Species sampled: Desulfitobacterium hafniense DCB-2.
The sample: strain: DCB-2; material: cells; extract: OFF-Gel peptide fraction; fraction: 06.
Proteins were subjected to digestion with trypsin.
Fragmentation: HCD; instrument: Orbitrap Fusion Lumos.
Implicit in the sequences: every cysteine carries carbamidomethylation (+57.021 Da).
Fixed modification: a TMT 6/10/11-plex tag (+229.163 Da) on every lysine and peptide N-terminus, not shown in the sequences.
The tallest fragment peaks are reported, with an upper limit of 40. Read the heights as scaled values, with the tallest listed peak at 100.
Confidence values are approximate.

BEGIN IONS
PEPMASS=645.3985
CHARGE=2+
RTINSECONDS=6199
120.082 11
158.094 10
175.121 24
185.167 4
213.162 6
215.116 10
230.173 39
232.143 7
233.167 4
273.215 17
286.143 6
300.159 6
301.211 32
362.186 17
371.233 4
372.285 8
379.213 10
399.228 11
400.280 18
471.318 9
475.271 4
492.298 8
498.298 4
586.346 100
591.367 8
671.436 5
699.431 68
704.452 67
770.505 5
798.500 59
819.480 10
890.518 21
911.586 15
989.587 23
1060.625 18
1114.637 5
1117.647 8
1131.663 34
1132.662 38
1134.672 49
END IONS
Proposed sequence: AVADIVIFGR - 99%
Monoisotopic mass: 1288.7706 Da; Error: +9.2 ppm; Intensity explained: 80%; Bonds covered: 9 of 9; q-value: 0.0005; Taxon: Desulfitobacterium hafniense; Measured neutral mass: 1288.782 Da; Cleavage: one end was not made by the enzyme; Order not fixed by the main ion series: none
Peak assignments: {"175.121": "y1", "232.143": "y2", "379.213": "y3", "492.298": "y4", "591.367": "y5", "704.452": "y6", "819.480": "y7", "890.518": "y8", "989.587": "y9", "301.211": "b1", "400.280": "b2", "471.318": "b3", "586.346": "b4", "699.431": "b5", "798.500": "b6", "911.586": "b7", "158.094": "y1-NH3", "215.116": "y2-NH3", "362.186": "y3-NH3", "475.271": "y4-NH3", "273.215": "a1", "372.285": "a2", "671.436": "a5", "770.505": "a6", "185.167": "internal IV-CO", "213.162": "internal IV", "286.143": "internal VAD", "300.159": "internal ADI", "399.228": "internal VADI", "120.082": "Imm-F", "230.173": "cleaved tag"}